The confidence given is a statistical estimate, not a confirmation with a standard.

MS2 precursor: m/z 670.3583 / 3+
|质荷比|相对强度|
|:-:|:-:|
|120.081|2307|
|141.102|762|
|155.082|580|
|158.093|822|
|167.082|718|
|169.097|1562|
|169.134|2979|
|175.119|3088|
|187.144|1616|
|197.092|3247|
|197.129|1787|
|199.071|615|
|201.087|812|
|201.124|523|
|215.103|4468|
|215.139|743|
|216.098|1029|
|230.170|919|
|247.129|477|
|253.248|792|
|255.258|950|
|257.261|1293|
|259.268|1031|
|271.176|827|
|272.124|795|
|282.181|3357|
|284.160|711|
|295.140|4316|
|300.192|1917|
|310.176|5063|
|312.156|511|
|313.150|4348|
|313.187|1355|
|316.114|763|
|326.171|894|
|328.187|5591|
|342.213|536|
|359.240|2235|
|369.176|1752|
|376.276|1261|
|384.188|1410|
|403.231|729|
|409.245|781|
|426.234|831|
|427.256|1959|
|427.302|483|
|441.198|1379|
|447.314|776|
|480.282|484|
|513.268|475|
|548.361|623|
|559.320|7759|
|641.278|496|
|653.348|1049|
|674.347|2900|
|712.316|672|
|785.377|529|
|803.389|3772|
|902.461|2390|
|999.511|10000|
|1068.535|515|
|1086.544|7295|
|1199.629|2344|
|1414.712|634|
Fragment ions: y1 +R 175.119, y3 +AL 359.240, y5 +AE 559.320, y6 +D 674.347, y7 +E 803.389, y8 +V 902.461, y9 +P 999.511, y10 +S 1086.544, y11 +I 1199.629, y13 +SQ 1414.712, b2 +[+42.0106]-AT 215.103, b3 +I 328.187, b4 +V 427.256, y1-NH3 158.093, y2-NH3 271.176, y3-NH3 342.213, y7-H2O 785.377, y10-H2O 1068.535, b2-H2O 197.092, b3-H2O 310.176, b4-H2O 409.245, b5-H2O 480.282, a3 300.192, internal AP-CO 141.102, internal AP 169.097, internal PV-CO 169.134, internal TI-CO 187.144, internal PV 197.129, internal AE 201.087, internal IS 201.124, internal TI 215.139, internal SQ 216.098, internal AEA 272.124, internal SPV 284.160, internal PSQ-H2O 295.140, internal PSQ 313.150, internal EDA 316.114, internal PVE 326.171, internal APSQ 384.188, internal PSQI 426.234, internal PVED 441.198, internal PSQIS 513.268, internal PVEDAE 641.278
Peptide matches:
1. [+42.0106]-ATIVAPSQISPVEDAEALR (very high, 99%)
PTMs: acetylation on the N-terminus
Calculated mass: 2008.0477 Da
Error: +2.7 ppm
From protein: Annexin (KIW84_056064, A0A9D4WX61)
Residues: 2-20
Neutral mass: 2008.053 Da

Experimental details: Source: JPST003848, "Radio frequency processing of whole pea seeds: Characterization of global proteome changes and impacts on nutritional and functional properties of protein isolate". Biological source: Lathyrus oleraceus subsp. oleraceus. The protein sample was treated with trypsin for digestion. Acquired on Q Exactive.